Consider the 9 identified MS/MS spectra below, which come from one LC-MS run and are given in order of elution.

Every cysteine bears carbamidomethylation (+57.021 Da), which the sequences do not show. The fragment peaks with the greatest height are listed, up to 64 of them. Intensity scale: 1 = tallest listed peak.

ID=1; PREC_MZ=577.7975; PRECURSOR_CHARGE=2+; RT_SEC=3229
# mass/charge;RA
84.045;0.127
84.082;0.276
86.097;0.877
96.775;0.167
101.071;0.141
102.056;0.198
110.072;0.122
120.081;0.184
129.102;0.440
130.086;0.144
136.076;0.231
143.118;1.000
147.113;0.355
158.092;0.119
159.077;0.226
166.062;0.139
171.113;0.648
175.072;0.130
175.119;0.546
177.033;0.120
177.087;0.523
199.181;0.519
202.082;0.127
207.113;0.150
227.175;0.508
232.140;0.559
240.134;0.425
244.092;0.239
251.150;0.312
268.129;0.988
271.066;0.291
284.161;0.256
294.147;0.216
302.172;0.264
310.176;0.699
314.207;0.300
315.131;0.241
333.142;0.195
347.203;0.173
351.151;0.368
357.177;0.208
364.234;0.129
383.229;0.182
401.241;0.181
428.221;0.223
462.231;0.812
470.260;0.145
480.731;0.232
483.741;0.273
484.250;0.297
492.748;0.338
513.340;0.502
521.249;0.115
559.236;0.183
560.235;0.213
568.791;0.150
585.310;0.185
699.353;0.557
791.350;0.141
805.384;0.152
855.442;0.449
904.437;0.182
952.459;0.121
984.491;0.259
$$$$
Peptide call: GLEGVNTHATR (99%)
Molecular formula: C47H79N17O17
Fragment ions: imm E-H2O = 84.05, imm L/I = 86.10, imm E = 102.06, imm H = 110.07, a2 = 143.12, y1-NH3 = 158.09, b2 = 171.11, y1 = 175.12, y3 = 347.20, b4 = 357.18, y8 2+ = 428.22, y9-H2O 2+ = 483.74, y9 2+ = 492.75, prec-H2O 2+ = 568.79, y5 = 585.31, y6 = 699.35, y8 = 855.44, y9 = 984.49

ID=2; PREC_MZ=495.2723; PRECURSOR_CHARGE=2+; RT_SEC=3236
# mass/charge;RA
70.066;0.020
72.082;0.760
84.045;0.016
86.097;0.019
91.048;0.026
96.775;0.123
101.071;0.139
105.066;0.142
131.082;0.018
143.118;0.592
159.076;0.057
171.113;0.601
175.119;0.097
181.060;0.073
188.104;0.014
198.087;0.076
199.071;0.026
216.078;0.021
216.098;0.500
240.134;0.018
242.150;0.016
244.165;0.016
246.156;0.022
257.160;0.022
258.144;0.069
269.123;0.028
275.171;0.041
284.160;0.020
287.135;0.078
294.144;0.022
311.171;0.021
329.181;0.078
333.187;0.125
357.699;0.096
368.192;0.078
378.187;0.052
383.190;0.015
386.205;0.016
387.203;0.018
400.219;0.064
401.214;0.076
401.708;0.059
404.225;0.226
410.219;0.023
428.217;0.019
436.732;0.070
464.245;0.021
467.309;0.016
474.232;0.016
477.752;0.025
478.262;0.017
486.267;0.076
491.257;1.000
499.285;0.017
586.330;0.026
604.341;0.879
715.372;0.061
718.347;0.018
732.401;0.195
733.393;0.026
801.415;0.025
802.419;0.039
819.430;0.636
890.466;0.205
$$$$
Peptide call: VASQLSASAR (99%)
Molecular formula: C40H72N14O15
Fragment ions: imm V = 72.08, imm Q-NH3 = 84.05, imm L/I = 86.10, imm Q = 101.07, internal-AS-CO = 131.08, a2 = 143.12, internal-AS = 159.08, b2 = 171.11, y1 = 175.12, internal-SQ-CO = 188.10, internal-SQ-H2O = 198.09, internal-SQ = 216.10, b3-H2O = 240.13, internal-QL = 242.15, y2 = 246.16, b3 = 258.14, internal-ASQ-H2O = 269.12, internal-ASQ = 287.14, internal-SQL-H2O = 311.17, internal-SQL = 329.18, y3 = 333.19, y7-H2O 2+ = 357.70, b4-H2O = 368.19, b4 = 386.21, y4-NH3 = 387.20, internal-ASQL = 400.22, y8-H2O 2+ = 401.21, y8-NH3 2+ = 401.71, y4 = 404.23, y8 2+ = 410.22, y9-H2O 2+ = 436.73, y5-NH3 = 474.23, prec-H2O 2+ = 486.27, y5 = 491.26, b5 = 499.29, y6 = 604.34, y7-NH3 = 715.37, y7 = 732.40, y8-H2O = 801.42, y8 = 819.43, y9 = 890.47

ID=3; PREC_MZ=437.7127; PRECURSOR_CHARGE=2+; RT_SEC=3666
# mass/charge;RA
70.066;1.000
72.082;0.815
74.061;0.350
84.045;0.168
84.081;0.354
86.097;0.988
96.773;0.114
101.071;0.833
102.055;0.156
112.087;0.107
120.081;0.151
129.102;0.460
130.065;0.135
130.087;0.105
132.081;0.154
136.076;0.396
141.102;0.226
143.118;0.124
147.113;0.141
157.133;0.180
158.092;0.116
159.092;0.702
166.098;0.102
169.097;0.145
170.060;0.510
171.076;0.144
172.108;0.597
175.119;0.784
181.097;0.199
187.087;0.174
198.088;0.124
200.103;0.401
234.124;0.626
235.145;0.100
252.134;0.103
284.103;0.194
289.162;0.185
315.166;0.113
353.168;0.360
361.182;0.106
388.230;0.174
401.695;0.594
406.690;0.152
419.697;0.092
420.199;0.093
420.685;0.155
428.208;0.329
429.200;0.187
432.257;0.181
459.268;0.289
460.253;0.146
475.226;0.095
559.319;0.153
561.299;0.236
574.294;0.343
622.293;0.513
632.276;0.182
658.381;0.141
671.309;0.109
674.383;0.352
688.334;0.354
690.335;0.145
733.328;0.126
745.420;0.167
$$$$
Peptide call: WNDAVNR (99%)
Molecular formula: C37H55N13O12
Fragment ions: imm V = 72.08, imm R-NH3 = 112.09, y1-NH3 = 158.09, imm W = 159.09, y1 = 175.12, b2-NH3 = 284.10, y2 = 289.16, y3 = 388.23, prec-NH3 2+ = 429.20, y4 = 459.27, y5 = 574.29, y6-NH3 = 671.31, y6 = 688.33

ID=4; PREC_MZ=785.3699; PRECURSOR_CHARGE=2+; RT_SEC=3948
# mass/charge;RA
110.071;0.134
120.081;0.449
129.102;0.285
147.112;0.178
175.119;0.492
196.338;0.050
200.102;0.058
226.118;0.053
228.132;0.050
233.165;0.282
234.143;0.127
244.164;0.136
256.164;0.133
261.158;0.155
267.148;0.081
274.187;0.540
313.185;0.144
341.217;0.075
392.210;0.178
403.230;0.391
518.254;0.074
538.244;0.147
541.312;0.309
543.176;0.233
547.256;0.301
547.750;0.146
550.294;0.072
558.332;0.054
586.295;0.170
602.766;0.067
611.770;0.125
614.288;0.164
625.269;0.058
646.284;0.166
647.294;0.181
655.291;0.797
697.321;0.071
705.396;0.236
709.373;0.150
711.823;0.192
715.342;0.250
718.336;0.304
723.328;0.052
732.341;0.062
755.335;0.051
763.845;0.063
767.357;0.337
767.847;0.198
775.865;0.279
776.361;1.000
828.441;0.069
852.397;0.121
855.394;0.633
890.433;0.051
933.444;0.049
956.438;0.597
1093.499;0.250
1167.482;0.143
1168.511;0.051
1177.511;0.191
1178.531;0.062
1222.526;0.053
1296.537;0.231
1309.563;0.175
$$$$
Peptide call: FLSEHTHAEDEVR (99%)
Molecular formula: C67H100N20O24
Fragment ions: imm H = 110.07, imm F = 120.08, y1 = 175.12, a2 = 233.17, b2 = 261.16, y2 = 274.19, y3 = 403.23, y4 = 518.25, y9-H2O 2+ = 538.24, y9 2+ = 547.26, a5 = 586.30, y10-H2O 2+ = 602.77, y10 2+ = 611.77, b5 = 614.29, y11-H2O 2+ = 646.28, y5 = 647.29, y11 2+ = 655.29, b6-H2O = 697.32, y12 2+ = 711.82, b6 = 715.34, y6 = 718.34, prec-H2O 2+ = 776.36, b7 = 852.40, y7 = 855.39, y8 = 956.44, y9 = 1093.50, y10 = 1222.53, b11 = 1296.54, y11 = 1309.56

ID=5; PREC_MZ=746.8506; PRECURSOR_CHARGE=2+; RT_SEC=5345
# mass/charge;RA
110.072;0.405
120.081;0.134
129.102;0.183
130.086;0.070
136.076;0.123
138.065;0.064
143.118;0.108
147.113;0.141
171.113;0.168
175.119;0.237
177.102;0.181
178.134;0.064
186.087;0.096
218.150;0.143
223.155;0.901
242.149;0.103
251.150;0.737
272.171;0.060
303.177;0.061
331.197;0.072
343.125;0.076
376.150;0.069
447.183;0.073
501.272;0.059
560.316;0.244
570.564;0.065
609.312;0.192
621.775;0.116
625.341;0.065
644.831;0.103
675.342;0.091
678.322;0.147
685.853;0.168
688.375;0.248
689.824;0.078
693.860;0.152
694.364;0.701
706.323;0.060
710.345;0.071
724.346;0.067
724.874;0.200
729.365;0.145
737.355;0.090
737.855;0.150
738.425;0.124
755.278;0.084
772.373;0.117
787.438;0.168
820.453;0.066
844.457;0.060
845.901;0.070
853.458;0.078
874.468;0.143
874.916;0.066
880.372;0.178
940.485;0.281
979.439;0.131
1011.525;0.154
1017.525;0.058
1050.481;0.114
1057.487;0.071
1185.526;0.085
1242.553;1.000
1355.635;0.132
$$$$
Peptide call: HIGGCDDLHALER (99%)
Molecular formula: C61H97N21O21S
Fragment ions: imm H = 110.07, y1 = 175.12, a2 = 223.16, b2 = 251.15, y11 2+ = 621.78, y5 = 625.34, y12 2+ = 678.32, y6 = 738.43, b7 = 755.28, y7 = 853.46, y10 = 1185.53, y11 = 1242.55, y12 = 1355.64

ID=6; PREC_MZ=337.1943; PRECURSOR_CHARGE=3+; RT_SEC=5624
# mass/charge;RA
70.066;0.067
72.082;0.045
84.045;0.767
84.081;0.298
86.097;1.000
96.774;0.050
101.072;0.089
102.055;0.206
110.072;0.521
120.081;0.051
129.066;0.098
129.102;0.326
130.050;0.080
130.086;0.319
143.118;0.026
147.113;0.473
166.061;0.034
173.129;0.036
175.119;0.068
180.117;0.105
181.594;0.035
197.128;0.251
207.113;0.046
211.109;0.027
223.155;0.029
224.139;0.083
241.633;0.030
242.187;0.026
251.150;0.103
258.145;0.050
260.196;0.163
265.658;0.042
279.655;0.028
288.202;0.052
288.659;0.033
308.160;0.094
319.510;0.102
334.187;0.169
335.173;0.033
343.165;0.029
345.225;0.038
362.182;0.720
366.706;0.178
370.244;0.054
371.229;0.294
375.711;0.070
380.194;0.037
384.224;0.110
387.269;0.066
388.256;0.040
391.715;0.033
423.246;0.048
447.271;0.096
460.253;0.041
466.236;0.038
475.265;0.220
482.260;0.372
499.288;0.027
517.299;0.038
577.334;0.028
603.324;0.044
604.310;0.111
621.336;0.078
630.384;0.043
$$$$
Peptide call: EIHLEQLK (99%)
Molecular formula: C45H76N12O14
Fragment ions: imm E-H2O = 84.05, imm K-NH3 = 84.08, imm L/I = 86.10, imm Q = 101.07, a1 = 102.06, imm H = 110.07, y1-H2O = 129.10, y1-NH3 = 130.09, y1 = 147.11, b3-H2O 2+ = 181.59, internal-IH-CO = 223.16, y2-H2O = 242.19, internal-IH = 251.15, y2 = 260.20, b3-H2O = 362.18, y3-H2O = 370.24, y3-NH3 = 371.23, y6-NH3 2+ = 375.71, b3 = 380.19, y6 2+ = 384.22, y3 = 388.26, b4-H2O = 475.27, y4-H2O = 499.29, y4 = 517.30, b5-H2O = 604.31, y5 = 630.38

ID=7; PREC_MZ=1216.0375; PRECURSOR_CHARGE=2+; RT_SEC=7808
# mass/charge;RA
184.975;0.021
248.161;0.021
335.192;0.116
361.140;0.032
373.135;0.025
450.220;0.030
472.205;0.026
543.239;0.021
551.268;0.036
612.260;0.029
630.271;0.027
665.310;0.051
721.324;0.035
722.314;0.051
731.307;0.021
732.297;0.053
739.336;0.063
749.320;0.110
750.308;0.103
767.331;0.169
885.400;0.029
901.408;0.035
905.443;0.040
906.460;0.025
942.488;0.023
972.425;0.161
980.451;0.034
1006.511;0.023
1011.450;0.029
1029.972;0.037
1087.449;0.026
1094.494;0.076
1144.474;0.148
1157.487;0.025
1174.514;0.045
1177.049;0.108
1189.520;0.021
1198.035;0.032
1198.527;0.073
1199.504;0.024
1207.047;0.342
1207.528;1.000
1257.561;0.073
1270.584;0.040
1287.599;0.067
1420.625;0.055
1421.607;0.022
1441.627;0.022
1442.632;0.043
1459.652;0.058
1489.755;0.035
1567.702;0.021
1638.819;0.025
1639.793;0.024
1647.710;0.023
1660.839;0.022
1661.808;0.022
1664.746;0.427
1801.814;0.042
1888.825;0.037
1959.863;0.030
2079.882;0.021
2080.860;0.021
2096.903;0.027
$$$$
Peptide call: QDEVASHPFYIGDSGYNTDSTK (99%)
Molecular formula: C105H151N27O40
Fragment ions: y2 = 248.16, y3 = 335.19, b3 = 373.14, y4 = 450.22, b4 = 472.21, b5 = 543.24, y5 = 551.27, b6-H2O = 612.26, b6 = 630.27, y6 = 665.31, b13-H2O 2+ = 721.32, a7 = 739.34, b7-H2O = 749.32, b7-NH3 = 750.31, b7 = 767.33, y8 = 885.40, y16 2+ = 901.41, y9 = 972.43, y18 2+ = 980.45, b9 = 1011.45, y19 2+ = 1029.97, y10 = 1087.45, y20 2+ = 1094.49, y11 = 1144.47, b10-NH3 = 1157.49, b10 = 1174.51, prec-H2O 2+ = 1207.05, prec-NH3 2+ = 1207.53, y12 = 1257.56, b11-NH3 = 1270.58, b11 = 1287.60, y13 = 1420.63, b13-H2O = 1441.63, b13-NH3 = 1442.63, b13 = 1459.65, y14 = 1567.70, y15-NH3 = 1647.71, y15 = 1664.75, y16 = 1801.81, y17 = 1888.83, y18 = 1959.86, b19-NH3 = 2079.88, b19 = 2096.90

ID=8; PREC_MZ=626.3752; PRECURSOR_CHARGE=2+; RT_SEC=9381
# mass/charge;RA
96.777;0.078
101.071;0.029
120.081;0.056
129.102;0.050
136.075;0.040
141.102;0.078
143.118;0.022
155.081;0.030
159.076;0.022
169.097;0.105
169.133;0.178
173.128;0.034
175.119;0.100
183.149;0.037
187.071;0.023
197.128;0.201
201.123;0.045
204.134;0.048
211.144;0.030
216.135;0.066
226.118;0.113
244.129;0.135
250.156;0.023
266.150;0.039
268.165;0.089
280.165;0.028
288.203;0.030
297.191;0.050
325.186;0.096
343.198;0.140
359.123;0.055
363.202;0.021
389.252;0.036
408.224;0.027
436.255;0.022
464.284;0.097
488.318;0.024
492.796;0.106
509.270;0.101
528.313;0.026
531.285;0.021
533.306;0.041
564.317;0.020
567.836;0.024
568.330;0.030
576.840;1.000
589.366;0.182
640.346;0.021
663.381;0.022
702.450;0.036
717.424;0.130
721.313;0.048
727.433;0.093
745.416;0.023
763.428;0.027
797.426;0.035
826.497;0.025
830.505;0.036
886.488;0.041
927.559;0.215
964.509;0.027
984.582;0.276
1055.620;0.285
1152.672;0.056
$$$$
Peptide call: VPAGPLQSLTLR (99%)
Molecular formula: C56H98N16O16
Fragment ions: imm Q = 101.07, internal-PA-CO = 141.10, internal-GP = 155.08, internal-PA = 169.10, a2 = 169.13, internal-SL-CO = 173.13, y1 = 175.12, internal-PL-CO = 183.15, b2 = 197.13, internal-SL = 201.12, internal-PL = 211.14, internal-PAG = 226.12, b3-H2O = 250.16, b3 = 268.17, y2 = 288.20, a4 = 297.19, b4 = 325.19, y3 = 389.25, internal-PAGPL = 436.26, y8 2+ = 464.28, y9 2+ = 492.80, y10 2+ = 528.31, internal-PAGPLQ = 564.32, y11-H2O 2+ = 567.84, y11-NH3 2+ = 568.33, y11 2+ = 576.84, y5 = 589.37, b7 = 663.38, y6 = 717.42, y7 = 830.51, y8 = 927.56, y9 = 984.58, y10 = 1055.62, y11 = 1152.67

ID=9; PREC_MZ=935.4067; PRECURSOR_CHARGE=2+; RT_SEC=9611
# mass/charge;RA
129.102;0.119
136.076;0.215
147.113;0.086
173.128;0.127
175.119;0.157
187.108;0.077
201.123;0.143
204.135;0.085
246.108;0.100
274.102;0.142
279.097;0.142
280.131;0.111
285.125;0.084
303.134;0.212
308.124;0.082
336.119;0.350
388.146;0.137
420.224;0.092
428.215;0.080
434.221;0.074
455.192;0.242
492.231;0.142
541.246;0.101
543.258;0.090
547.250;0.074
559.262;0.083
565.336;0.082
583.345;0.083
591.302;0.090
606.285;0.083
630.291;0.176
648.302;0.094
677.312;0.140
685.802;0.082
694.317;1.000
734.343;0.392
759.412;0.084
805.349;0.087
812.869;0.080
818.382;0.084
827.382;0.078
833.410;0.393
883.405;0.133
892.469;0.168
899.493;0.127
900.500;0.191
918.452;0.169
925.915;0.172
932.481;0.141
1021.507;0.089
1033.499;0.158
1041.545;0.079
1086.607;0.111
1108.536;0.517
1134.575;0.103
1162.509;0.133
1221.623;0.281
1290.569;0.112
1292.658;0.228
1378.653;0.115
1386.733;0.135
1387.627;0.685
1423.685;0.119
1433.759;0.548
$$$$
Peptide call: YDGFPGAEDLQQDMQR (99%)
Molecular formula: C79H116N22O29S
Fragment ions: imm Y = 136.08, y1 = 175.12, b2 = 279.10, a3 = 308.12, b3 = 336.12, y3 = 434.22, y5 = 677.31, y12-NH3 2+ = 685.80, y12 2+ = 694.32, y6 = 805.35, y7 = 918.45, y9 = 1162.51, y11 = 1290.57, y12 = 1387.63

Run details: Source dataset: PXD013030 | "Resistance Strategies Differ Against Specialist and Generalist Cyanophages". Conditions of this sample: organism: Synechococcus; treatment: cyanophage infection. Proteins were subjected to digestion with trypsin. Precursors were fragmented using HCD; instrument: Q Exactive.